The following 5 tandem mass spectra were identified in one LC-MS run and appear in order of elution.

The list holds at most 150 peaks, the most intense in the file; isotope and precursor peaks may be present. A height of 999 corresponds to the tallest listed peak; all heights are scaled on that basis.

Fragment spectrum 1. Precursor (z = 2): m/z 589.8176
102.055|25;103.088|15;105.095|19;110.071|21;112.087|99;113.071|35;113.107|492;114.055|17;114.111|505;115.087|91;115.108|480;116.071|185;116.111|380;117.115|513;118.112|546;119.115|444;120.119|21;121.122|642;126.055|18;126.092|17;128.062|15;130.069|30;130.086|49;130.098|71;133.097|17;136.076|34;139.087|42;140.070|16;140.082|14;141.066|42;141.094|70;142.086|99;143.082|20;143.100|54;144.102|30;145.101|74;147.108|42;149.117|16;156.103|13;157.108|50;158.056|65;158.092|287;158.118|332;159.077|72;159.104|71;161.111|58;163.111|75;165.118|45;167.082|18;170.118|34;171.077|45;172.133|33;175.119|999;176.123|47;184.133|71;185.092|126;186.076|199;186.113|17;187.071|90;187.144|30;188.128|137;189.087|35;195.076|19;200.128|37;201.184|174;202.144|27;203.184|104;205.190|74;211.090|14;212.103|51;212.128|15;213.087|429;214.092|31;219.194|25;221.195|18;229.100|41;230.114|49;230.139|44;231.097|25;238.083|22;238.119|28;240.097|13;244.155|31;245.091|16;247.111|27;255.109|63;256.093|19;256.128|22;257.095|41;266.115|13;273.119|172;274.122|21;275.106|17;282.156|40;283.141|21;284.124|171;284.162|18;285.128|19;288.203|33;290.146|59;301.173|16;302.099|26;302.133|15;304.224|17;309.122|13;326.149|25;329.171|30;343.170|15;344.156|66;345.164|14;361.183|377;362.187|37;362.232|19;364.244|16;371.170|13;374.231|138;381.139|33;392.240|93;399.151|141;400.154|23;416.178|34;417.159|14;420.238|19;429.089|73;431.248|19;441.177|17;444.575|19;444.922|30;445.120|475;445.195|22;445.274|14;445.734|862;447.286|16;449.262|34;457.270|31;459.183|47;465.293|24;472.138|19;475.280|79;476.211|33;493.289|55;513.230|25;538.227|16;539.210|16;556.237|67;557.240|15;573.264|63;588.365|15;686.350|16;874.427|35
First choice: [iTRAQ8plex]-STLPDADR, 99%
Mass error: -3.3 ppm | Explained intensity: 52%
Identified fragments: 175.119 -> y1; 121.122 -> reporter; 118.112 -> reporter; 117.115 -> reporter; 114.111 -> reporter; 113.107 -> reporter; 115.108 -> reporter; 119.115 -> reporter; 116.111 -> reporter; 361.183 -> y3; 158.092 -> y1-NH3; 273.119 -> y2-NH3; 284.124 -> int. PDA; 399.151 -> int. PDAD; 112.087 -> immonium R-NH3; 475.280 -> b2-H2O; 556.237 -> y5-NH3; 344.156 -> y3-NH3; 573.264 -> y5; 290.146 -> y2; 493.289 -> b2; 157.108 -> y1-H2O; 459.183 -> y4-NH3; 176.123 -> y1 isotope; 362.187 -> y3 isotope; 476.211 -> y4; 302.099 -> int. DAD; 465.293 -> a2; 400.154 -> int. PDAD isotope; 120.119 -> reporter; 274.122 -> y2-NH3 isotope; 285.128 -> int. PDA isotope; 686.350 -> y6; 557.240 -> y5-NH3 isotope; 343.170 -> y3-H2O; 345.164 -> y3-NH3 isotope

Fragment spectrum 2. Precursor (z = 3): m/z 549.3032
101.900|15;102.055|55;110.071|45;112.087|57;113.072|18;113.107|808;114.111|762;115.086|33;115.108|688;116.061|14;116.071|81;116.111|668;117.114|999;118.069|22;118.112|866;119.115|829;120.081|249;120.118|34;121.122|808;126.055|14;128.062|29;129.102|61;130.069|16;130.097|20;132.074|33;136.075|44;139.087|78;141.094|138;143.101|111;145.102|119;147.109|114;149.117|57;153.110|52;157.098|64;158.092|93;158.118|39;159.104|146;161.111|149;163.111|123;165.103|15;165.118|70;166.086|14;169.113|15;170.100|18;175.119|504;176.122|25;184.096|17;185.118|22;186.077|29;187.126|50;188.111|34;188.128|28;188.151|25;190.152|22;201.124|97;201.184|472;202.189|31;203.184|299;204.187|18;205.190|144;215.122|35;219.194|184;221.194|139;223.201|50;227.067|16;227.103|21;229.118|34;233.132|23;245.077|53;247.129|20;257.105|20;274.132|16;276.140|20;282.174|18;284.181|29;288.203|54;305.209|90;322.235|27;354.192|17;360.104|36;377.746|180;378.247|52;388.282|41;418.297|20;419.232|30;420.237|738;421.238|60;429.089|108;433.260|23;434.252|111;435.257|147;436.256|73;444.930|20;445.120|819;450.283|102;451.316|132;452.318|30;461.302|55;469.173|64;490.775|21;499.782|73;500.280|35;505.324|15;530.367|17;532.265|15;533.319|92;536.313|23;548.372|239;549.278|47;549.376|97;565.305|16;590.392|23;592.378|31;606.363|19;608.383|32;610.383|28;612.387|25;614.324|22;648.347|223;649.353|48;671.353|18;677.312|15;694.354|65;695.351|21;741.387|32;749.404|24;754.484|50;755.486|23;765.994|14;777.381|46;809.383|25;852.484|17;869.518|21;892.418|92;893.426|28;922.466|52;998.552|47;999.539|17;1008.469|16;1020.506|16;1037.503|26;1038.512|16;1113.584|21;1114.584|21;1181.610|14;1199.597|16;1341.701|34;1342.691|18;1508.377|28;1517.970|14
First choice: [iTRAQ8plex]-DIDEDFK[iTRAQ8plex]R, 99%
Mass error: -3.3 ppm | Explained intensity: 58%
Identified fragments: 117.114 -> reporter; 118.112 -> reporter; 119.115 -> reporter; 121.122 -> reporter; 113.107 -> reporter; 114.111 -> reporter; 420.237 -> b1; 115.108 -> reporter; 116.111 -> reporter; 175.119 -> y1; 648.347 -> b3; 377.746 -> y3^2+; 435.257 -> y4^2+; 158.092 -> y1-NH3; 892.418 -> b5; 533.319 -> b2; 305.209 -> intact tag; 499.782 -> y5^2+; 421.238 -> b1 isotope; 112.087 -> immonium R-NH3; 102.055 -> immonium E; 378.247 -> y3^2+ isotope; 754.484 -> y3; 649.353 -> b3 isotope; 998.552 -> y5; 777.381 -> b4; 360.104 -> int. DED; 500.280 -> y5^2+ isotope; 120.118 -> reporter; 893.426 -> b5 isotope; 176.122 -> y1 isotope; 749.404 -> a4; 590.392 -> y2-NH3; 755.486 -> y3 isotope; 1113.584 -> y6; 1114.584 -> y6 isotope; 869.518 -> y4; 490.775 -> y5-H2O^2+; 852.484 -> y4-NH3; 999.539 -> y5 isotope; 505.324 -> a2

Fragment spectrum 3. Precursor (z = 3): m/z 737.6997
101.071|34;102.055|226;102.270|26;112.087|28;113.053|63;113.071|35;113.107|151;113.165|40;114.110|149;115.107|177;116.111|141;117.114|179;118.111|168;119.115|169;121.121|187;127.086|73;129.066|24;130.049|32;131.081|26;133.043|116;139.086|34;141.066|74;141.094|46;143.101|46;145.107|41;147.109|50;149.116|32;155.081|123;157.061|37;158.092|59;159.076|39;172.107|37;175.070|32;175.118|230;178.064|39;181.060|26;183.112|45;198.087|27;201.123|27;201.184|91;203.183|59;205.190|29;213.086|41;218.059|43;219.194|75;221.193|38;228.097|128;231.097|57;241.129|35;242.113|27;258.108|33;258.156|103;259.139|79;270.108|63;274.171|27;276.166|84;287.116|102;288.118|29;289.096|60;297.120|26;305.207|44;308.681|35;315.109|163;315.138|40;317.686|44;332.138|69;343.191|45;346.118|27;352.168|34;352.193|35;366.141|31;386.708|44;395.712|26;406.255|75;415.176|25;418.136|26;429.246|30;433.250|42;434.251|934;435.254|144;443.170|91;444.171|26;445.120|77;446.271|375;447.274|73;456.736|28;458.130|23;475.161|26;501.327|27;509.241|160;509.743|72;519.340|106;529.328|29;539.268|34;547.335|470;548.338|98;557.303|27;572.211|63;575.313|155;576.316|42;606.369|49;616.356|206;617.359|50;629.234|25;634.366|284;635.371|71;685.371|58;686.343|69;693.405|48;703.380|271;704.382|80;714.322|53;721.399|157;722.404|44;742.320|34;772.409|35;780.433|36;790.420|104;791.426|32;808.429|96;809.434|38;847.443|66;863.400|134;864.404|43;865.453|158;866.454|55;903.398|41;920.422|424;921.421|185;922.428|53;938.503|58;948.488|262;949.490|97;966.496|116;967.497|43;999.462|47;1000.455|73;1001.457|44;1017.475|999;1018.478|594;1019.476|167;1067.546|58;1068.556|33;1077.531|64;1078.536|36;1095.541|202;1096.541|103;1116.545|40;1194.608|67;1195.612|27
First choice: [iTRAQ8plex]-ELSSSGTEVPGC[Carbamidomethyl]QEGLTR, 99%
Mass error: -0.9 ppm | Explained intensity: 86%
Identified fragments: 1017.475 -> y9; 434.251 -> b1; 1018.478 -> y9 isotope; 547.335 -> b2; 920.422 -> y8; 446.271 -> y4; 634.366 -> b3; 703.380 -> y6; 948.488 -> b7-H2O; 175.118 -> y1; 102.055 -> immonium E; 616.356 -> b3-H2O; 1095.541 -> b8; 121.121 -> reporter; 921.421 -> y8 isotope; 117.114 -> reporter; 115.107 -> reporter; 119.115 -> reporter; 118.111 -> reporter; 1019.476 -> y9 2nd isotope; 315.109 -> int. PGC[Carbamidomethyl]; 509.241 -> y9^2+; 865.453 -> b6; 721.399 -> b4; 575.313 -> y5; 113.107 -> reporter; 114.110 -> reporter; 435.254 -> b1 isotope; 116.111 -> reporter; 863.400 -> y7; 155.081 -> int. PG; 966.496 -> b7; 133.043 -> immonium C(cam); 519.340 -> a2; 790.420 -> b5-H2O; 258.156 -> y2-H2O; 1096.541 -> b8 isotope; 548.338 -> b2 isotope; 949.490 -> b7-H2O isotope; 808.429 -> b5; 443.170 -> int. PGC[Carbamidomethyl]Q; 276.166 -> y2; 704.382 -> y6 isotope; 259.139 -> y2-NH3; 406.255 -> a1; 141.066 -> int. GT-H2O; 447.274 -> y4 isotope; 127.086 -> int. PG-CO; 1000.455 -> y9-NH3; 509.743 -> y9^2+ isotope; 635.371 -> b3 isotope; 686.343 -> y6-NH3; 1194.608 -> b9; 847.443 -> b6-H2O; 1077.531 -> b8-H2O; 270.108 -> int. GTE-H2O; 572.211 -> int. PGC[Carbamidomethyl]QE; 289.096 -> int. C[Carbamidomethyl]Q; 158.092 -> y1-NH3; 938.503 -> a7; 1067.546 -> a8; 231.097 -> int. TE; 866.454 -> b6 isotope; 922.428 -> y8 2nd isotope; 617.359 -> b3-H2O isotope; 606.369 -> a3; 693.405 -> a4; 999.462 -> y9-H2O; 183.112 -> int. LS-H2O; 722.404 -> b4 isotope; 305.207 -> intact tag; 1001.457 -> y9-NH3 isotope; 218.059 -> int. GC[Carbamidomethyl]; 864.404 -> y7 isotope; 967.497 -> b7 isotope; 576.316 -> y5 isotope; 213.086 -> int. TE-H2O; 903.398 -> y8-NH3; 1116.545 -> y10; 159.076 -> int. GT; 809.434 -> b5 isotope; 157.061 -> int. SS-H2O; 1078.536 -> b8-H2O isotope; 780.433 -> a5; 352.193 -> y6^2+; 101.071 -> immonium Q; 258.108 -> int. QE; 1068.556 -> a8 isotope; 791.426 -> b5-H2O isotope; 175.070 -> int. SS; 429.246 -> y4-NH3; 288.118 -> int. GTE; 529.328 -> b2-H2O; 112.087 -> immonium R-NH3; 346.118 -> int. GC[Carbamidomethyl]Q; 557.303 -> y5-H2O; 201.123 -> int. LS; 1195.612 -> b9 isotope; 444.171 -> int. PGC[Carbamidomethyl]Q isotope; 418.136 -> int. C[Carbamidomethyl]QE; 475.161 -> int. GC[Carbamidomethyl]QE; 131.081 -> int. GT-CO; 629.234 -> int. PGC[Carbamidomethyl]QEG

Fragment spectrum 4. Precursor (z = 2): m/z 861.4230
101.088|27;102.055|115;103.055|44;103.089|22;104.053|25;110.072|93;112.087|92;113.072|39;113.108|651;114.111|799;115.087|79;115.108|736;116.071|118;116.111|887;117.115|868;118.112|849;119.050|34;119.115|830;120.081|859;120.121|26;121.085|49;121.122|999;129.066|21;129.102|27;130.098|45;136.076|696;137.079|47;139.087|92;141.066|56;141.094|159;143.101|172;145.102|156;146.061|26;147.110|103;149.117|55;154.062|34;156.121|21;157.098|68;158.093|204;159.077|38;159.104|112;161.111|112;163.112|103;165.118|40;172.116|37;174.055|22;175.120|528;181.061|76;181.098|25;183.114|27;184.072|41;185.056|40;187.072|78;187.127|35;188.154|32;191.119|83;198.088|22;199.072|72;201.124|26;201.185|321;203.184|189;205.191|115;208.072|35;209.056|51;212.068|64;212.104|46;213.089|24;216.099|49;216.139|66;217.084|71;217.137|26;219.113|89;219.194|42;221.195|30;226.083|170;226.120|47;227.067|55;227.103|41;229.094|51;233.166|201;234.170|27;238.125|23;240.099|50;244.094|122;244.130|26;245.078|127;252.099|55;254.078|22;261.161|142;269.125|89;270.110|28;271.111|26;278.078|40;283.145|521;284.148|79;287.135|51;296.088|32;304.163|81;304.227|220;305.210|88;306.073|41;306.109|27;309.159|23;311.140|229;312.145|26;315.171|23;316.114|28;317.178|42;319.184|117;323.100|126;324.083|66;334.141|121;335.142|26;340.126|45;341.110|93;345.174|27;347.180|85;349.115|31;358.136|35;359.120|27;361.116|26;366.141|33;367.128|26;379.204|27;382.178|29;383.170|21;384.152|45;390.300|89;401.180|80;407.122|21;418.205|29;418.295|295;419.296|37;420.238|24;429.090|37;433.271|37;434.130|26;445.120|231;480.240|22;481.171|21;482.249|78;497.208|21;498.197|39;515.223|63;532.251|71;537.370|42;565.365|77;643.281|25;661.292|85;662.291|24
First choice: [iTRAQ8plex]-LFYFADENNER, 99%
Mass error: -2.8 ppm | Explained intensity: 54%
Identified fragments: 121.122 -> reporter; 116.111 -> reporter; 117.115 -> reporter; 118.112 -> reporter; 119.115 -> reporter; 114.111 -> reporter; 115.108 -> reporter; 136.076 -> immonium Y; 113.108 -> reporter; 175.120 -> y1; 418.295 -> b1; 158.093 -> y1-NH3; 334.141 -> int. FAD; 102.055 -> immonium E; 341.110 -> int. DEN-H2O; 112.087 -> immonium R-NH3; 390.300 -> a1; 305.210 -> intact tag; 661.292 -> y5; 304.163 -> y2; 401.180 -> y3-NH3; 565.365 -> b2; 532.251 -> y4; 515.223 -> y4-NH3; 287.135 -> y2-NH3; 137.079 -> immonium Y isotope; 340.126 -> int. ENN-H2O; 537.370 -> a2; 419.296 -> b1 isotope; 358.136 -> int. ENN; 382.178 -> int. YFA; 418.205 -> y3; 316.114 -> int. ADE; 359.120 -> int. DEN; 335.142 -> int. FAD isotope; 120.121 -> reporter; 643.281 -> y5-H2O; 662.291 -> y5 isotope; 497.208 -> int. YFAD

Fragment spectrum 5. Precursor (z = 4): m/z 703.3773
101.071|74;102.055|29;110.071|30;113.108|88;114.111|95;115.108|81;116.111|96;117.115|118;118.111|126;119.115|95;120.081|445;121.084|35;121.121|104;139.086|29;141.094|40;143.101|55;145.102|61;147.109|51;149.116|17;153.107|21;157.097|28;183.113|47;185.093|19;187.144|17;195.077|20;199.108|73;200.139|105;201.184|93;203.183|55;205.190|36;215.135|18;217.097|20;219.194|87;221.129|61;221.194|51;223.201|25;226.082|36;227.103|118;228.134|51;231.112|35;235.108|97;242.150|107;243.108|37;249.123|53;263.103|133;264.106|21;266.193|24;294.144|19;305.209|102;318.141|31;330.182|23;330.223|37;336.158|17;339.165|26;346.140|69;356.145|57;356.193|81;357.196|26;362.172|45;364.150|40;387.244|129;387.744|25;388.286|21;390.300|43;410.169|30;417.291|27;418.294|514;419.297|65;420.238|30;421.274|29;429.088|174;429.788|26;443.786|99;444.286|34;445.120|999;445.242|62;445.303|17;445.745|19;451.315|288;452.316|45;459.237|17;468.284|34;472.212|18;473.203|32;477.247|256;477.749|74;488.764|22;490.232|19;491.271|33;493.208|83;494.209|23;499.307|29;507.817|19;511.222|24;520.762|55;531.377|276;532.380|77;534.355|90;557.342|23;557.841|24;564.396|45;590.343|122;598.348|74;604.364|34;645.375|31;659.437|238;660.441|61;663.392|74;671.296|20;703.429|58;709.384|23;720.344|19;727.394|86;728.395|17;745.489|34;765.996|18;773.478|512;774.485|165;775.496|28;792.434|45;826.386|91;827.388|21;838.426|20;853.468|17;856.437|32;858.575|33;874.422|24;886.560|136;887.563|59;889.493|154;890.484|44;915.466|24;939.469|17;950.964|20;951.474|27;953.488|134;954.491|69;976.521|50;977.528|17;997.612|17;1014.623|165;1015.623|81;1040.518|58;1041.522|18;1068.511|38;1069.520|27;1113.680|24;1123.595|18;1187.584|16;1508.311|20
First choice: [iTRAQ8plex]-ILQNIQVFDFTFSPEEM[Oxidation]K[iTRAQ8plex], 99%
Mass error: -0.7 ppm | Explained intensity: 54%
Identified fragments: 418.294 -> b1; 773.478 -> b4; 451.315 -> y1; 531.377 -> b2; 477.247 -> y5^2+; 659.437 -> b3; 1014.623 -> b6; 774.485 -> b4 isotope; 889.493 -> y5-CH4SO; 886.560 -> b5; 953.488 -> y5; 118.111 -> reporter; 117.115 -> reporter; 121.121 -> reporter; 305.209 -> intact tag; 116.111 -> reporter; 119.115 -> reporter; 114.111 -> reporter; 534.355 -> y2-CH4SO; 113.108 -> reporter; 727.394 -> y3; 356.193 -> int. LQN; 1015.623 -> b6 isotope; 115.108 -> reporter; 532.380 -> b2 isotope; 598.348 -> y2; 663.392 -> y3-CH4SO; 477.749 -> y5^2+ isotope; 101.071 -> immonium Q; 954.491 -> y5 isotope; 346.140 -> int. DFT-H2O; 419.297 -> b1 isotope; 445.242 -> y5-CH4SO^2+; 660.441 -> b3 isotope; 887.563 -> b5 isotope; 1040.518 -> y6; 356.145 -> int. PEE; 520.762 -> y6^2+; 976.521 -> y6-CH4SO; 362.172 -> int. VFD; 792.434 -> y4-CH4SO; 452.316 -> y1 isotope; 890.484 -> y5-CH4SO isotope; 390.300 -> a1; 364.150 -> int. DFT; 745.489 -> a4; 858.575 -> a5; 856.437 -> y4; 318.141 -> int. TFS-H2O; 410.169 -> int. FDF; 102.055 -> immonium E; 775.496 -> b4 2nd isotope; 357.196 -> int. LQN isotope; 511.222 -> int. FDFT; 1113.680 -> b7; 709.384 -> y3-H2O; 488.764 -> y6-CH4SO^2+; 838.426 -> y4-H2O; 490.232 -> int. QVFD; 445.745 -> y5-CH4SO^2+ isotope; 1123.595 -> y7-CH4SO; 1041.522 -> y6 isotope; 728.395 -> y3 isotope; 977.528 -> y6-CH4SO isotope; 336.158 -> int. TFS; 1187.584 -> y7

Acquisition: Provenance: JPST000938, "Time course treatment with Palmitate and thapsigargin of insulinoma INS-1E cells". Sampled organism(s): Rattus rattus. Proteolysis was carried out with trypsin. Spectra were acquired by HCD fragmentation; the instrument was LTQ Orbitrap Velos.